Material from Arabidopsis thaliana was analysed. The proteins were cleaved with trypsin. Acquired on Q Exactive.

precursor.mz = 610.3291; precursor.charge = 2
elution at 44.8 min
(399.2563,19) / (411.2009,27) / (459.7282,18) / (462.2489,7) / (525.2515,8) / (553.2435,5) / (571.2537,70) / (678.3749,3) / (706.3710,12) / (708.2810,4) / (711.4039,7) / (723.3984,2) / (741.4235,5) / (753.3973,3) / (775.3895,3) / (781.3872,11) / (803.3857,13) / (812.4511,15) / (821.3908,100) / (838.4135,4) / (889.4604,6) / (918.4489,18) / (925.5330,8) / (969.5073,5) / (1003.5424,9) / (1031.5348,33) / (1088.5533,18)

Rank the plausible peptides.
#1 LHPGGPFDPLGL [0.99]

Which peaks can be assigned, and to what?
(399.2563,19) y4+ / (411.2009,27) b8++ / (459.7282,18) b9++ / (462.2489,7) b5+ / (525.2515,8) unknown / (553.2435,5) unknown / (571.2537,70) int PGGPFD / (678.3749,3) a7+ / (706.3710,12) b7+ / (708.2810,4) unknown / (711.4039,7) unknown / (723.3984,2) unknown / (741.4235,5) unknown / (753.3973,3) unknown / (775.3895,3) unknown / (781.3872,11) unknown / (803.3857,13) b8-H2O+ / (812.4511,15) unknown / (821.3908,100) b8+ / (838.4135,4) unknown / (889.4604,6) unknown / (918.4489,18) b9+ / (925.5330,8) unknown / (969.5073,5) y10+ / (1003.5424,9) a10+ / (1031.5348,33) b10+ / (1088.5533,18) b11+

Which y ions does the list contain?
y4 and y10.

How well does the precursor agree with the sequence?
The calculated m/z equals 610.3271; accordingly, the error equals +3.2 ppm.

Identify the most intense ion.
mz=821.3908; ion=b8+; description=the first 8 residues (LHPGGPFD), charge 1+